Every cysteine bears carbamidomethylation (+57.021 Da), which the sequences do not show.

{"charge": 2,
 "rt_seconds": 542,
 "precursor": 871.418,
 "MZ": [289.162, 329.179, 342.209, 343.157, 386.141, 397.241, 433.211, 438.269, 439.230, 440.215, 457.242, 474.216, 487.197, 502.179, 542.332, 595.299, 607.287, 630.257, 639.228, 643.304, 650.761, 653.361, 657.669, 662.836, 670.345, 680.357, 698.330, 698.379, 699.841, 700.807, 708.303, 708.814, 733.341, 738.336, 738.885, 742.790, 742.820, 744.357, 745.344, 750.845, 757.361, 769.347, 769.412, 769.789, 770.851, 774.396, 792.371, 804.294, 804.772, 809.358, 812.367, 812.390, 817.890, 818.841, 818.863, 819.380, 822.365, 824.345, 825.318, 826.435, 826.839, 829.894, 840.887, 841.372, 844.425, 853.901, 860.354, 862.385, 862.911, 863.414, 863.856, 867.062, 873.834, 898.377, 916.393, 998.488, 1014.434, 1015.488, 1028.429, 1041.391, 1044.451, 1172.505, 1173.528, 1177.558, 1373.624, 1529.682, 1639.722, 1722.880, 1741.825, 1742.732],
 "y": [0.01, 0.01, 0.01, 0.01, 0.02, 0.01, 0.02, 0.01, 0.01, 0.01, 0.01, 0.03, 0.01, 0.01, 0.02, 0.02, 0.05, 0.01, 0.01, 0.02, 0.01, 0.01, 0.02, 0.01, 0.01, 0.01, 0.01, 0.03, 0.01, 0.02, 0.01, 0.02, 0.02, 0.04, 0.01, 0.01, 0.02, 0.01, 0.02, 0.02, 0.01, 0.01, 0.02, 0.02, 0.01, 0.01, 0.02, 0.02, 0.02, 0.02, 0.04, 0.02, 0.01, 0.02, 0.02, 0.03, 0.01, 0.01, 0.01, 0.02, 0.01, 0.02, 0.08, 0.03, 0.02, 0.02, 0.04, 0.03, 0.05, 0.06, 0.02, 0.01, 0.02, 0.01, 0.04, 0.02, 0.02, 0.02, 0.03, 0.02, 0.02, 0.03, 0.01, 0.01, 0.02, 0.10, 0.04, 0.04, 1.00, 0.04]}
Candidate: LQQSLQQGN(+0.98)HSSGSNR
Posterior probability: 0.85
Could also be: none
Modified residues: deamidation on N9
Elemental formula: C68H112N26O28
Matched intensity: 51%
Organism: Mus musculus
Observed mass: 1740.821 Da
Interpreted peaks:
289.162: y(2)
342.209: a(3)
433.211: y(4)
439.230: b(4)-H2O
440.215: b(4)-NH3
457.242: b(4)
607.287: y(6)
643.304: y(12)++
698.379: b(6)
750.845: y(14)++
826.435: b(7)
862.911: precursor-NH3++
863.414: precursor-NH3++ isotope
898.377: y(9)-H2O
916.393: y(9)
998.488: b(9)
1044.451: y(10)
1172.505: y(11)
1741.825: precursor

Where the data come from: The specimen is from Mus musculus. The sample: material: bone marrow myeloma cells; treatment: immunoprecipitation with anti-YBX1 antibody; extract: YBX1 immunoprecipitate, in-gel trypsin digest. Digestion protease: trypsin. Instrument: Q Exactive HF (fragmentation by CID).